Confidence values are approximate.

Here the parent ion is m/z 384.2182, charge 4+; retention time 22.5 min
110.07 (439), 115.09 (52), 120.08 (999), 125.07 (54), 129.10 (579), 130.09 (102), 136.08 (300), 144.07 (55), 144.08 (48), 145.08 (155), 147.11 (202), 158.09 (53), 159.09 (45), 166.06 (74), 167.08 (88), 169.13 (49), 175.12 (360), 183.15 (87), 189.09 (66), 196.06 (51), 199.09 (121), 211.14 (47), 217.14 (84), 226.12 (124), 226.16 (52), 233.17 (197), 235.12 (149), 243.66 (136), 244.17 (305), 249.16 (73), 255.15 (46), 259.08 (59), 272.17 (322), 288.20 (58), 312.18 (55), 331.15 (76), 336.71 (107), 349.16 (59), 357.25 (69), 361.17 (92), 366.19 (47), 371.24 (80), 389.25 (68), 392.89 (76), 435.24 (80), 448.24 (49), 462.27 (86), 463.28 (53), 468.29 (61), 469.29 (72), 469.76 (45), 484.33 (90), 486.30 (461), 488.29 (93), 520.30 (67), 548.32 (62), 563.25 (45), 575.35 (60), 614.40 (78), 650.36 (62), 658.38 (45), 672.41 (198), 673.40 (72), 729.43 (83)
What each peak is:
175.12	y(1)
288.20	y(2)
389.25	y(3)
486.30	y(4)
243.66	y(4) 2+
614.40	y(5)
729.43	y(6)
463.28	y(8) 2+
520.30	y(10) 2+
392.89	y(11) 3+
158.09	y(1)-NH3
371.24	y(3)-H2O
468.29	y(4)-H2O
233.17	a(2)
349.16	PHGG internal
110.07	imm H
120.08	imm F
Best candidate: FLPHGGPVDKPTIR
Conf.: 0.99
Competing matches: none found
Mods: none
Molecular formula: C71H112N20O18
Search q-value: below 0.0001
Stretches of unproven order: F1-P3, P7-V8

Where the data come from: The protein sample was treated with trypsin for digestion. Ions fragmented via HCD.